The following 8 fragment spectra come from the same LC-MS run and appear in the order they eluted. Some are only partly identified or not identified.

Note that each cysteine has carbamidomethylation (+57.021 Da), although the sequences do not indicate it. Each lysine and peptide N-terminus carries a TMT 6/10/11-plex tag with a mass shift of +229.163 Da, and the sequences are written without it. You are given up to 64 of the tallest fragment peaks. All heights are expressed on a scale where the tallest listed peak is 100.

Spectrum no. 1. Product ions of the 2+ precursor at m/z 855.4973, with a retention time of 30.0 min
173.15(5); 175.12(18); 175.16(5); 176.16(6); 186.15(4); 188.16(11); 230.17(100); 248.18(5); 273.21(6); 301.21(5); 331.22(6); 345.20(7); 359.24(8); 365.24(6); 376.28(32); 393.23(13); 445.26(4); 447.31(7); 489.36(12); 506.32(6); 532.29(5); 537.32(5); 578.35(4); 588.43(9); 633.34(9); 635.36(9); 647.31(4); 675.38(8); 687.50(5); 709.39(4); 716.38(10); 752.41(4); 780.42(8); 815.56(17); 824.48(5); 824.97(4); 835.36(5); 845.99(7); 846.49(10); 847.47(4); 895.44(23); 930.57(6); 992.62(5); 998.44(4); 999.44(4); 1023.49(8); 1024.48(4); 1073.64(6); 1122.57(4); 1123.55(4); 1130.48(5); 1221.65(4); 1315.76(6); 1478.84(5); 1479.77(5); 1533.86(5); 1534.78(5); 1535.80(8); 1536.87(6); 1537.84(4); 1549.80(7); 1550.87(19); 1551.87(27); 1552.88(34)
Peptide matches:
1) YLEKPMEIAR as its M+2 isotope (confidence 0.99)
Theoretical neutral mass: 1706.9795 Da
Bond coverage: 6 of 9
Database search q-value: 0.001
Peak annotations:
173.15(5) unassigned; 175.12(18) y1; 175.16(5) unassigned; 176.16(6) unassigned; 186.15(4) unassigned; 188.16(11) unassigned; 230.17(100) tag ion; 248.18(5) unassigned; 273.21(6) unassigned; 301.21(5) unassigned; 331.22(6) unassigned; 345.20(7) unassigned; 359.24(8) y3; 365.24(6) a1; 376.28(32) unassigned; 393.23(13) b1; 445.26(4) unassigned; 447.31(7) unassigned; 489.36(12) unassigned; 506.32(6) b2; 532.29(5) unassigned; 537.32(5) y7++; 578.35(4) unassigned; 588.43(9) unassigned; 633.34(9) unassigned; 635.36(9) b3; 647.31(4) unassigned; 675.38(8) b7++; 687.50(5) unassigned; 709.39(4) unassigned; 716.38(10) y6; 752.41(4) unassigned; 780.42(8) unassigned; 815.56(17) unassigned; 824.48(5) unassigned; 824.97(4) unassigned; 835.36(5) unassigned; 845.99(7) precursor-NH3++; 846.49(10) precursor-NH3++ isotope; 847.47(4) unassigned; 895.44(23) unassigned; 930.57(6) unassigned; 992.62(5) b4; 998.44(4) unassigned; 999.44(4) unassigned; 1023.49(8) unassigned; 1024.48(4) unassigned; 1073.64(6) y7; 1122.57(4) unassigned; 1123.55(4) unassigned; 1130.48(5) unassigned; 1221.65(4) unassigned; 1315.76(6) y9; 1478.84(5) unassigned; 1479.77(5) unassigned; 1533.86(5) unassigned; 1534.78(5) unassigned; 1535.80(8) unassigned; 1536.87(6) unassigned; 1537.84(4) unassigned; 1549.80(7) unassigned; 1550.87(19) unassigned; 1551.87(27) unassigned; 1552.88(34) unassigned

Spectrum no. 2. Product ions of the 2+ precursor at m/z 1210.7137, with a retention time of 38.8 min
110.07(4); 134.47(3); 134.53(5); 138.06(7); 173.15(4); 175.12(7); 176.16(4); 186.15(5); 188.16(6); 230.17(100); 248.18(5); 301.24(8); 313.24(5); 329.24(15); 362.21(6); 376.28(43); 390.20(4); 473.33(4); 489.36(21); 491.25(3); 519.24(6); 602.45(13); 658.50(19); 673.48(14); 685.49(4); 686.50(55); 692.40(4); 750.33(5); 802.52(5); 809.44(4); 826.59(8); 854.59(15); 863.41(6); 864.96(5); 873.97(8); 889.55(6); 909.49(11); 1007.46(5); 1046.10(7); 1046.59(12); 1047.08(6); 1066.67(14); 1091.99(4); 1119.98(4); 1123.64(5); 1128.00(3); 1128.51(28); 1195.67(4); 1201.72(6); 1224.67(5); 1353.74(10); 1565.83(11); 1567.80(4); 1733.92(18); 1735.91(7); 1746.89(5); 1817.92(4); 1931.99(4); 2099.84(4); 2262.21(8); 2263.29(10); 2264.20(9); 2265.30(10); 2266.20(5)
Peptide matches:
1) VKPAPDETSFSEALLK as its M+1 isotope (confidence 0.99)
Theoretical neutral mass: 2418.3979 Da
Bond coverage: 11 of 15
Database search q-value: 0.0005
Peak annotations:
110.07(4) unassigned; 134.47(3) unassigned; 134.53(5) unassigned; 138.06(7) unassigned; 173.15(4) unassigned; 175.12(7) unassigned; 176.16(4) unassigned; 186.15(5) unassigned; 188.16(6) unassigned; 230.17(100) tag ion; 248.18(5) unassigned; 301.24(8) a1; 313.24(5) unassigned; 329.24(15) b1; 362.21(6) unassigned; 376.28(43) y1; 390.20(4) unassigned; 473.33(4) unassigned; 489.36(21) y2; 491.25(3) unassigned; 519.24(6) unassigned; 602.45(13) y3; 658.50(19) a2; 673.48(14) y4; 685.49(4) unassigned; 686.50(55) b2; 692.40(4) b9++; 750.33(5) unassigned; 802.52(5) y5; 809.44(4) b11++; 826.59(8) a4; 854.59(15) b4; 863.41(6) unassigned; 864.96(5) b12-H2O++; 873.97(8) b12++; 889.55(6) y6; 909.49(11) b13++; 1007.46(5) unassigned; 1046.10(7) y15++; 1046.59(12) y15++ isotope; 1047.08(6) unassigned; 1066.67(14) b6; 1091.99(4) unassigned; 1119.98(4) unassigned; 1123.64(5) unassigned; 1128.00(3) unassigned; 1128.51(28) unassigned; 1195.67(4) unassigned; 1201.72(6) unassigned; 1224.67(5) unassigned; 1353.74(10) y10; 1565.83(11) y12; 1567.80(4) unassigned; 1733.92(18) y14; 1735.91(7) unassigned; 1746.89(5) unassigned; 1817.92(4) unassigned; 1931.99(4) unassigned; 2099.84(4) unassigned; 2262.21(8) unassigned; 2263.29(10) unassigned; 2264.20(9) unassigned; 2265.30(10) unassigned; 2266.20(5) unassigned

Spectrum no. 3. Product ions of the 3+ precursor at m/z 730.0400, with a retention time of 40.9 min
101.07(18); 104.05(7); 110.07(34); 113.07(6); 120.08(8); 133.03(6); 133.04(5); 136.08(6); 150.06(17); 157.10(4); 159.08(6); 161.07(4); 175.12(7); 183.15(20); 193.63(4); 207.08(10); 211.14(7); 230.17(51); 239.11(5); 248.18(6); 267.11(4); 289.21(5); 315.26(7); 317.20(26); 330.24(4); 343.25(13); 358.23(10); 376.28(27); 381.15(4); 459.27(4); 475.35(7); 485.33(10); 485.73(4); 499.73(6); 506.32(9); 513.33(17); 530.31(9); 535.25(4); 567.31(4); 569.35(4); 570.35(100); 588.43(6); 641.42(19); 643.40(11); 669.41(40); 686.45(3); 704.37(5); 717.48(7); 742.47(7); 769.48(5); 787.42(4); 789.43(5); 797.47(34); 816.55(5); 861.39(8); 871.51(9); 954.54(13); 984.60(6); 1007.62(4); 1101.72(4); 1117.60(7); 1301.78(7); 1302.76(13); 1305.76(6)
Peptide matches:
1) QDWSDHAIWWEQK as its M+1 isotope (confidence 0.30)
2) SQCHLSPISRSCTRNR (confidence 0.10)
More than one peptide fits the precursor and some of the fragments.
Peak annotations for the first candidate:
101.07(18) immonium Q; 104.05(7) unassigned; 110.07(34) immonium H; 113.07(6) unassigned; 120.08(8) unassigned; 133.03(6) unassigned; 133.04(5) unassigned; 136.08(6) unassigned; 150.06(17) unassigned; 157.10(4) unassigned; 159.08(6) unassigned; 161.07(4) unassigned; 175.12(7) unassigned; 183.15(20) unassigned; 193.63(4) unassigned; 207.08(10) unassigned; 211.14(7) unassigned; 230.17(51) tag ion; 239.11(5) unassigned; 248.18(6) unassigned; 267.11(4) unassigned; 289.21(5) unassigned; 315.26(7) unassigned; 317.20(26) unassigned; 330.24(4) a1; 343.25(13) unassigned; 358.23(10) b1; 376.28(27) y1; 381.15(4) unassigned; 459.27(4) unassigned; 475.35(7) unassigned; 485.33(10) unassigned; 485.73(4) unassigned; 499.73(6) b6++; 506.32(9) unassigned; 513.33(17) unassigned; 530.31(9) unassigned; 535.25(4) b7++; 567.31(4) unassigned; 569.35(4) unassigned; 570.35(100) unassigned; 588.43(6) unassigned; 641.42(19) unassigned; 643.40(11) unassigned; 669.41(40) unassigned; 686.45(3) unassigned; 704.37(5) unassigned; 717.48(7) unassigned; 742.47(7) unassigned; 769.48(5) unassigned; 787.42(4) unassigned; 789.43(5) unassigned; 797.47(34) unassigned; 816.55(5) unassigned; 861.39(8) b5; 871.51(9) unassigned; 954.54(13) unassigned; 984.60(6) unassigned; 1007.62(4) unassigned; 1101.72(4) unassigned; 1117.60(7) unassigned; 1301.78(7) unassigned; 1302.76(13) unassigned; 1305.76(6) unassigned

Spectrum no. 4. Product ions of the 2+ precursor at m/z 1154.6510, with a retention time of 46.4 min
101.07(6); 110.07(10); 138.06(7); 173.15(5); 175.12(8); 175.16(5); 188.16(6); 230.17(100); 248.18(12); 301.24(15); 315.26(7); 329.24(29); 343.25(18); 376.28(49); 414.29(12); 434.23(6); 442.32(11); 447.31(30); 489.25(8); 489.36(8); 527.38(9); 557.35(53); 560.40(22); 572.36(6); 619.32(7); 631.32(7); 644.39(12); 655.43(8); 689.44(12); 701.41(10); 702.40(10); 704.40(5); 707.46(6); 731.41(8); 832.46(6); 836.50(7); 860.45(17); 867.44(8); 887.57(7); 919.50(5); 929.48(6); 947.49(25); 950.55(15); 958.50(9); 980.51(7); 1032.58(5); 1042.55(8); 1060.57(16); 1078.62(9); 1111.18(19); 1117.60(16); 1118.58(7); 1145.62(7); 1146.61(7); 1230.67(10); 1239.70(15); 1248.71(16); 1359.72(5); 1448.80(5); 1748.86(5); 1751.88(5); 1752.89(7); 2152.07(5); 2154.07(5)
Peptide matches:
1) VLDSSESIGLQNFEIAK (confidence 0.99)
Theoretical neutral mass: 2307.2728 Da
Bond coverage: 16 of 16
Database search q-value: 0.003
Termini: one end was not made by the enzyme
Peak annotations:
101.07(6) immonium Q; 110.07(10) unassigned; 138.06(7) unassigned; 173.15(5) unassigned; 175.12(8) unassigned; 175.16(5) unassigned; 188.16(6) unassigned; 230.17(100) tag ion; 248.18(12) unassigned; 301.24(15) a1; 315.26(7) unassigned; 329.24(29) b1; 343.25(18) unassigned; 376.28(49) y1; 414.29(12) unassigned; 434.23(6) unassigned; 442.32(11) b2; 447.31(30) y2; 489.25(8) unassigned; 489.36(8) unassigned; 527.38(9) unassigned; 557.35(53) b3; 560.40(22) y3; 572.36(6) unassigned; 619.32(7) unassigned; 631.32(7) unassigned; 644.39(12) b4; 655.43(8) unassigned; 689.44(12) y4; 701.41(10) unassigned; 702.40(10) unassigned; 704.40(5) unassigned; 707.46(6) unassigned; 731.41(8) b5; 832.46(6) a6; 836.50(7) y5; 860.45(17) b6; 867.44(8) unassigned; 887.57(7) unassigned; 919.50(5) a7; 929.48(6) b7-H2O; 947.49(25) b7; 950.55(15) y6; 958.50(9) unassigned; 980.51(7) unassigned; 1032.58(5) a8; 1042.55(8) b8-H2O; 1060.57(16) b8; 1078.62(9) y7; 1111.18(19) unassigned; 1117.60(16) b9; 1118.58(7) unassigned; 1145.62(7) precursor-H2O++; 1146.61(7) unassigned; 1230.67(10) b10; 1239.70(15) unassigned; 1248.71(16) y9; 1359.72(5) unassigned; 1448.80(5) unassigned; 1748.86(5) unassigned; 1751.88(5) unassigned; 1752.89(7) unassigned; 2152.07(5) unassigned; 2154.07(5) unassigned

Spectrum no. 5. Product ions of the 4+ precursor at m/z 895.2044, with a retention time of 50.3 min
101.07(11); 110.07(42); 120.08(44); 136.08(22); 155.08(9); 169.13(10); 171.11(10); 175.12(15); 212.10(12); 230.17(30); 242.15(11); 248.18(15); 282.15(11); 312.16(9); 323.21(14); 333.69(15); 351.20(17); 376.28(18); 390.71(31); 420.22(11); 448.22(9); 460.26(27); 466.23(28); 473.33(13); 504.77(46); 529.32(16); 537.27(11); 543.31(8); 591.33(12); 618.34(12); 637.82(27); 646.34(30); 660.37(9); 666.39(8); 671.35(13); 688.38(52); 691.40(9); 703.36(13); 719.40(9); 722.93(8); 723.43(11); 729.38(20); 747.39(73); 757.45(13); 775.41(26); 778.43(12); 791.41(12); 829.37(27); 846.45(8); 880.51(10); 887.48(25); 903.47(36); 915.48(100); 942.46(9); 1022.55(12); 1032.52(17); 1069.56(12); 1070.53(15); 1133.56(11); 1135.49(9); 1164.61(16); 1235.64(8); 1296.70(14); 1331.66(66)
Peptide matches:
1) TEWTPAPGPVDAYEIQFIPTTEGASPPFTAR as its M+2 isotope (confidence 0.85)
Theoretical neutral mass: 3574.7823 Da
Bond coverage: 13 of 30
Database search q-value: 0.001
Peak annotations:
101.07(11) immonium Q; 110.07(42) unassigned; 120.08(44) immonium F; 136.08(22) immonium Y; 155.08(9) int PG; 169.13(10) unassigned; 171.11(10) unassigned; 175.12(15) y1; 212.10(12) unassigned; 230.17(30) tag ion; 242.15(11) int IQ; 248.18(15) unassigned; 282.15(11) int SPP; 312.16(9) int PVD; 323.21(14) unassigned; 333.69(15) unassigned; 351.20(17) int PGPV; 376.28(18) unassigned; 390.71(31) unassigned; 420.22(11) int PAPGP; 448.22(9) unassigned; 460.26(27) b2; 466.23(28) int PGPVD; 473.33(13) unassigned; 504.77(46) unassigned; 529.32(16) unassigned; 537.27(11) int PGPVDA; 543.31(8) unassigned; 591.33(12) y5; 618.34(12) unassigned; 637.82(27) unassigned; 646.34(30) b3; 660.37(9) unassigned; 666.39(8) unassigned; 671.35(13) y6-NH3; 688.38(52) y6; 691.40(9) unassigned; 703.36(13) unassigned; 719.40(9) a4; 722.93(8) unassigned; 723.43(11) unassigned; 729.38(20) b4-H2O; 747.39(73) b4; 757.45(13) unassigned; 775.41(26) y7; 778.43(12) unassigned; 791.41(12) unassigned; 829.37(27) unassigned; 846.45(8) y8; 880.51(10) unassigned; 887.48(25) a6; 903.47(36) y9; 915.48(100) b6; 942.46(9) unassigned; 1022.55(12) unassigned; 1032.52(17) unassigned; 1069.56(12) b8; 1070.53(15) unassigned; 1133.56(11) y11; 1135.49(9) unassigned; 1164.61(16) unassigned; 1235.64(8) unassigned; 1296.70(14) unassigned; 1331.66(66) y13

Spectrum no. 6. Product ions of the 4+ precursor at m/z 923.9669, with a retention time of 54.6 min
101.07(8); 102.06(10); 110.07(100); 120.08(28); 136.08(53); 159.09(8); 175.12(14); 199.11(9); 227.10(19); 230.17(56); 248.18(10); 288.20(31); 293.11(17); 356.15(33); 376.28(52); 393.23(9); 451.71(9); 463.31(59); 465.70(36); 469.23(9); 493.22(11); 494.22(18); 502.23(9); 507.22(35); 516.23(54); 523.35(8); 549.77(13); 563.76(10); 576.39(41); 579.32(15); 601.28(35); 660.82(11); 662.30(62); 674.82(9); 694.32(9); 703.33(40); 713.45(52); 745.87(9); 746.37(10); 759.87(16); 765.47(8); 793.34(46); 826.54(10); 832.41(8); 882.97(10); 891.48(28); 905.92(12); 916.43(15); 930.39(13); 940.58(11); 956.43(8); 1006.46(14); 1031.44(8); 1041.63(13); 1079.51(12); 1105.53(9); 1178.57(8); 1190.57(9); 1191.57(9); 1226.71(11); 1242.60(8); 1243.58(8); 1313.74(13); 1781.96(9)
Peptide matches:
1) MGEDMHTIGFGIYEVPEELSGQTNIHLSK as its M+2 isotope (confidence 0.99)
Theoretical neutral mass: 3689.8475 Da
Bond coverage: 19 of 28
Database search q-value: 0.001
Peak annotations:
101.07(8) immonium Q; 102.06(10) immonium E; 110.07(100) immonium H; 120.08(28) immonium F; 136.08(53) immonium Y; 159.09(8) unassigned; 175.12(14) unassigned; 199.11(9) int PE-CO; 227.10(19) int PE; 230.17(56) tag ion; 248.18(10) unassigned; 288.20(31) unassigned; 293.11(17) int YE; 356.15(33) int PEE; 376.28(52) y1; 393.23(9) unassigned; 451.71(9) unassigned; 463.31(59) y2; 465.70(36) b6++; 469.23(9) int PEEL; 493.22(11) unassigned; 494.22(18) unassigned; 502.23(9) unassigned; 507.22(35) b7-H2O++; 516.23(54) b7++; 523.35(8) unassigned; 549.77(13) unassigned; 563.76(10) b8-H2O++; 576.39(41) y3; 579.32(15) unassigned; 601.28(35) b9++; 660.82(11) unassigned; 662.30(62) b4; 674.82(9) b10++; 694.32(9) b11-H2O++; 703.33(40) b11++; 713.45(52) y4; 745.87(9) unassigned; 746.37(10) unassigned; 759.87(16) b12++; 765.47(8) unassigned; 793.34(46) b5; 826.54(10) y5; 832.41(8) unassigned; 882.97(10) y14-NH3++; 891.48(28) y14++; 905.92(12) b14++; 916.43(15) unassigned; 930.39(13) unassigned; 940.58(11) y6; 956.43(8) unassigned; 1006.46(14) unassigned; 1031.44(8) b7; 1041.63(13) y7; 1079.51(12) unassigned; 1105.53(9) unassigned; 1178.57(8) unassigned; 1190.57(9) unassigned; 1191.57(9) unassigned; 1226.71(11) y9; 1242.60(8) unassigned; 1243.58(8) unassigned; 1313.74(13) y10; 1781.96(9) y14

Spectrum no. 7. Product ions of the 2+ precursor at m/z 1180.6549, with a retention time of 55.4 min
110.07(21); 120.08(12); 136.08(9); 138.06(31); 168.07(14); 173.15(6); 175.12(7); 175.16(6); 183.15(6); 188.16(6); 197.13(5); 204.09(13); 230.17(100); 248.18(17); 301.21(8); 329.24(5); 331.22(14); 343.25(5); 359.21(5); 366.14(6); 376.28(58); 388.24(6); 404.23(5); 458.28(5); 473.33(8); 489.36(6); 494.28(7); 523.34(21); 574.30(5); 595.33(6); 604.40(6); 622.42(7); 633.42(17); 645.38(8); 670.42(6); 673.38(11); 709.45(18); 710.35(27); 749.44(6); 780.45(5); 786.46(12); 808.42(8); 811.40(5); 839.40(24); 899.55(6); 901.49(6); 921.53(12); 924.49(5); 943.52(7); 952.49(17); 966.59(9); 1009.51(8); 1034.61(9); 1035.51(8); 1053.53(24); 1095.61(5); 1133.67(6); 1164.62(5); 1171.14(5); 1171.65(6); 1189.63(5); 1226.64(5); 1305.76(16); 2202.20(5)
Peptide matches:
1) ASVTGYLLVYESVDGTVK as its M+1 isotope (confidence 0.80)
Peak annotations:
110.07(21) unassigned; 120.08(12) unassigned; 136.08(9) immonium Y; 138.06(31) unassigned; 168.07(14) unassigned; 173.15(6) unassigned; 175.12(7) unassigned; 175.16(6) unassigned; 183.15(6) unassigned; 188.16(6) unassigned; 197.13(5) unassigned; 204.09(13) unassigned; 230.17(100) tag ion; 248.18(17) unassigned; 301.21(8) b1; 329.24(5) unassigned; 331.22(14) unassigned; 343.25(5) unassigned; 359.21(5) unassigned; 366.14(6) unassigned; 376.28(58) y1; 388.24(6) b2; 404.23(5) unassigned; 458.28(5) unassigned; 473.33(8) unassigned; 489.36(6) unassigned; 494.28(7) unassigned; 523.34(21) unassigned; 574.30(5) unassigned; 595.33(6) unassigned; 604.40(6) unassigned; 622.42(7) unassigned; 633.42(17) y4; 645.38(8) b5; 670.42(6) unassigned; 673.38(11) unassigned; 709.45(18) unassigned; 710.35(27) unassigned; 749.44(6) unassigned; 780.45(5) unassigned; 786.46(12) unassigned; 808.42(8) unassigned; 811.40(5) unassigned; 839.40(24) unassigned; 899.55(6) unassigned; 901.49(6) unassigned; 921.53(12) b7; 924.49(5) unassigned; 943.52(7) unassigned; 952.49(17) unassigned; 966.59(9) unassigned; 1009.51(8) unassigned; 1034.61(9) b8; 1035.51(8) unassigned; 1053.53(24) unassigned; 1095.61(5) unassigned; 1133.67(6) b9; 1164.62(5) unassigned; 1171.14(5) unassigned; 1171.65(6) precursor-NH3++; 1189.63(5) unassigned; 1226.64(5) y9; 1305.76(16) unassigned; 2202.20(5) unassigned

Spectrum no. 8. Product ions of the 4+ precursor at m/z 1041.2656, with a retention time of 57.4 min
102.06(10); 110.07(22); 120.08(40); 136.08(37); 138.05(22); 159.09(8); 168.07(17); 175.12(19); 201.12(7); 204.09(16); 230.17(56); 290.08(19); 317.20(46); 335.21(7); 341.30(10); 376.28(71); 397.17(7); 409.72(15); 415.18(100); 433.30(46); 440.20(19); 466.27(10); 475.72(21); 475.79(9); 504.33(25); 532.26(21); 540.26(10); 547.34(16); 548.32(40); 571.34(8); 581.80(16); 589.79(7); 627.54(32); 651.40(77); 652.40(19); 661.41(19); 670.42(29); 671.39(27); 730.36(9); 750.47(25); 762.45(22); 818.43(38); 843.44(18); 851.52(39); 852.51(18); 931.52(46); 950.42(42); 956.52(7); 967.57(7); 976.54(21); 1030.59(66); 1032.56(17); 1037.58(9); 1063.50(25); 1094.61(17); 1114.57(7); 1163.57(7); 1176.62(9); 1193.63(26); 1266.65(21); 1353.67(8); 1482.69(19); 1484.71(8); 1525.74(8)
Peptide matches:
1) SAMCAEAIVAGLSVETLEGTTLEVGCSGDM[Oxidation]LTIN[Deamidated]GK as its M+2 isotope (confidence 0.60)
Peak annotations:
102.06(10) immonium E; 110.07(22) unassigned; 120.08(40) unassigned; 136.08(37) unassigned; 138.05(22) unassigned; 159.09(8) unassigned; 168.07(17) unassigned; 175.12(19) unassigned; 201.12(7) unassigned; 204.09(16) unassigned; 230.17(56) tag ion; 290.08(19) unassigned; 317.20(46) b1; 335.21(7) unassigned; 341.30(10) unassigned; 376.28(71) y1; 397.17(7) unassigned; 409.72(15) unassigned; 415.18(100) unassigned; 433.30(46) y2; 440.20(19) unassigned; 466.27(10) unassigned; 475.72(21) unassigned; 475.79(9) unassigned; 504.33(25) unassigned; 532.26(21) unassigned; 540.26(10) unassigned; 547.34(16) unassigned; 548.32(40) y3; 571.34(8) unassigned; 581.80(16) unassigned; 589.79(7) unassigned; 627.54(32) unassigned; 651.40(77) unassigned; 652.40(19) unassigned; 661.41(19) y4; 670.42(29) unassigned; 671.39(27) unassigned; 730.36(9) unassigned; 750.47(25) unassigned; 762.45(22) y5; 818.43(38) unassigned; 843.44(18) unassigned; 851.52(39) unassigned; 852.51(18) unassigned; 931.52(46) unassigned; 950.42(42) b7; 956.52(7) unassigned; 967.57(7) unassigned; 976.54(21) unassigned; 1030.59(66) unassigned; 1032.56(17) unassigned; 1037.58(9) unassigned; 1063.50(25) b8; 1094.61(17) unassigned; 1114.57(7) unassigned; 1163.57(7) unassigned; 1176.62(9) y9-H2O; 1193.63(26) unassigned; 1266.65(21) unassigned; 1353.67(8) unassigned; 1482.69(19) unassigned; 1484.71(8) unassigned; 1525.74(8) unassigned

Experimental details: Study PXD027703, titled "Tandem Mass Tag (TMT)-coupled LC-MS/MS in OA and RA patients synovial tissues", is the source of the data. This one is from Homo sapiens. Conditions of this sample: run type: fraction series; material: synovial tissue; mixed groups: rheumatoid arthritis pools and osteoarthritis pools; extract: high pH reversed-phase peptide fraction. The digesting enzyme was trypsin. Precursors were fragmented using HCD; instrument: Q Exactive.